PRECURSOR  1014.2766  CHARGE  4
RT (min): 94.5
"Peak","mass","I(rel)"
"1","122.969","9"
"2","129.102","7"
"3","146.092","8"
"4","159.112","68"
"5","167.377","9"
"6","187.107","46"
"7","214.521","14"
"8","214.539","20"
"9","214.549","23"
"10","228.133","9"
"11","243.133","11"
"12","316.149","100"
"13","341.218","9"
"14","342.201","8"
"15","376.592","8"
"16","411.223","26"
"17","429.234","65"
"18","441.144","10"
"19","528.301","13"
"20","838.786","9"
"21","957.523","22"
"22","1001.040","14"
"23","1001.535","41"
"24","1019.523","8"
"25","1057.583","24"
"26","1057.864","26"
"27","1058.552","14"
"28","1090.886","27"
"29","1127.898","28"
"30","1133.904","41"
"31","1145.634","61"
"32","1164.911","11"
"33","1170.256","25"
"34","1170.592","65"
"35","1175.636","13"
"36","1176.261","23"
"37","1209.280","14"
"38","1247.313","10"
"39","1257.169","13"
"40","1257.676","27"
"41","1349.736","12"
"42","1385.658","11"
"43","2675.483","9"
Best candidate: SVELVQQVDEDDAIYHVISPALSGNTKPQDFVILASR, probability 90%
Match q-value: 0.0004; Source protein: Acyl-coenzyme A thioesterase 11 (Acot11, Q8VHQ9); Location: 458-494; Precursor neutral mass: 4053.077 Da; Order not shown by the fragments: S1-V2, E10-I14, H16-V17, P20-K27, P28-R37
Annotated peaks: a2 at 159.11, b2 at 187.11, int. VQ at 228.13, int. EL at 243.13, b3 at 316.15, int. LVQ at 341.22, int. VEL at 342.20, b4-H2O at 411.22, b4 at 429.23, b5 at 528.30, y18²⁺ at 957.52, y19²⁺ at 1001.04, y28³⁺ at 1019.52, y20²⁺ at 1057.58, y29³⁺ at 1057.86, y30³⁺ at 1090.89, y10 at 1145.63, y22²⁺ at 1175.64, y32³⁺ at 1176.26, y33³⁺ at 1209.28, y23²⁺ at 1257.17, y23²⁺ isotope at 1257.68

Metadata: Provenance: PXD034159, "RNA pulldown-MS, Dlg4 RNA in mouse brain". The sample analysed here came from Mus musculus. Sample details: material: brain lysate; extract: RNA pulldown eluate (biotin elution). Proteins were cut into peptides with trypsin. MS/MS acquired on Q Exactive HF.